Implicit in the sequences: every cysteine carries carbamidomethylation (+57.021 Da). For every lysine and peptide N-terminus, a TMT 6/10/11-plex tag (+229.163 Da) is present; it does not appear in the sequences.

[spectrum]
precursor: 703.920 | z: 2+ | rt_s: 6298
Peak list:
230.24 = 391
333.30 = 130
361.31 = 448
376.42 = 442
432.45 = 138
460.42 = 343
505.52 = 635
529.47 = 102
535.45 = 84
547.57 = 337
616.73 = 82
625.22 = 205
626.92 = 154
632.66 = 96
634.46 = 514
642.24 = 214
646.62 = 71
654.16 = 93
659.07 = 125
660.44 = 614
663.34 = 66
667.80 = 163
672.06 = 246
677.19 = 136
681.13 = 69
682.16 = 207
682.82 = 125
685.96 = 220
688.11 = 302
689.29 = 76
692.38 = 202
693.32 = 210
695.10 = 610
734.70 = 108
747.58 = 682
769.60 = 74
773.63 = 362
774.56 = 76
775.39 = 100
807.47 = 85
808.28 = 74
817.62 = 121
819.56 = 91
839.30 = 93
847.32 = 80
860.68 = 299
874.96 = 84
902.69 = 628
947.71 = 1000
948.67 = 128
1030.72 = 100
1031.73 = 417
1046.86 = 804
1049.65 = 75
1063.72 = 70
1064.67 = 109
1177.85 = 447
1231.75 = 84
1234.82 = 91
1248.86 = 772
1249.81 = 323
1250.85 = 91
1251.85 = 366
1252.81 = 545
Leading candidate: MVSLLQ(+0.98)EK
Probability correct: 0.99
PTMs: deamidation on Q6; Formula: C57[13C]8H113N11[15N]2O18S; Calculated monoisotopic mass: 1405.8256 Da; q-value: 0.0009; Observed mass: 1405.825 Da; Residues whose order the peaks leave open: none
Peak identities: 376.42 y1+, 505.52 y2+, 634.46 y3+, 747.58 y4+, 860.68 y5+, 947.71 y6+, 1046.86 y7+, 361.31 b1+, 460.42 b2+, 547.57 b3+, 660.44 b4+, 773.63 b5+, 902.69 b6+, 1031.73 b7+, 529.47 b3-H2O+, 333.30 a1+, 432.45 a2+, 695.10 precursor-H2O++, 774.56 b5+ isotope, 948.67 y6+ isotope

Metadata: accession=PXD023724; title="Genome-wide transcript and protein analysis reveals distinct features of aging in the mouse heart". Organism(s): Mus musculus. Recorded for this sample: strain: Diversity Outbred; material: heart; mixed in run: 10 mice of ages 6, 12 and 18 months, both sexes. Proteolysis: trypsin. Spectra from Orbitrap Fusion, fragmentation method CID. Expect fragment mass errors of up to 0.5 m/z.